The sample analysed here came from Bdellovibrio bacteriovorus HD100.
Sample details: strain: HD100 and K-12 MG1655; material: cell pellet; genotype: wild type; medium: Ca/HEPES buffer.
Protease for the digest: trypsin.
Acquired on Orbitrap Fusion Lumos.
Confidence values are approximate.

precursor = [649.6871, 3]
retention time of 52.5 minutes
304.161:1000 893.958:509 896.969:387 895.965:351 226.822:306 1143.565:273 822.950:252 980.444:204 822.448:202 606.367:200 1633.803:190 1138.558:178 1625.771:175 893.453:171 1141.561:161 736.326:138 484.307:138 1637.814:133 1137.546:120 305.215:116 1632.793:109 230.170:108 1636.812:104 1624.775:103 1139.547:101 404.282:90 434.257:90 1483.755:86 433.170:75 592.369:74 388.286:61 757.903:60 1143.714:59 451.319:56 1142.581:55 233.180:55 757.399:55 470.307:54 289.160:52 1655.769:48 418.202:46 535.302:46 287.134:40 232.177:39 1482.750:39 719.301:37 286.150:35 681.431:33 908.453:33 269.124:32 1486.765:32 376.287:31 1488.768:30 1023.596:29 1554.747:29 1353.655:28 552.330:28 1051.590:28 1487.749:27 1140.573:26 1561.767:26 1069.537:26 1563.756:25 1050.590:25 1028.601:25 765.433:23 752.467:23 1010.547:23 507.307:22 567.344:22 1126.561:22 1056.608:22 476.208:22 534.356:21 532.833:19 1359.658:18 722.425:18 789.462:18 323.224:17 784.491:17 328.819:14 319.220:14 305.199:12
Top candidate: (tmtpro)-ETK(tmtpro)PFPYGDER
Reliability: 0.99
Modified residues: a TMTpro tag on the N-terminus and a TMTpro tag on K3
Elemental formula: C76[13C]14H137N17[15N]4O26
Monoisotopic mass: 1946.0395 Da
Intensity explained: 35%
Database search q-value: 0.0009
Organism: Bdellovibrio bacteriovorus
Residues the ladder does not order: P6-Y7, G8-D9, E10-R11
Fragment assignments:
* 304.161 = y2+
* 822.950 = b9++ 13C
* 980.444 = y8+
* 822.448 = b9++
* 606.367 = b5++
* 736.326 = y6+
* 484.307 = b3++
* 305.215 = tag ion
* 434.257 = b1+
* 433.170 = internal PYGD
* 757.903 = y10++ 13C
* 757.399 = y10++
* 535.302 = b2+
* 287.134 = y2-NH3+
* 719.301 = y6-NH3+
* 286.150 = y2-H2O+
* 507.307 = a2+
* 476.208 = y4+
* 532.833 = b4++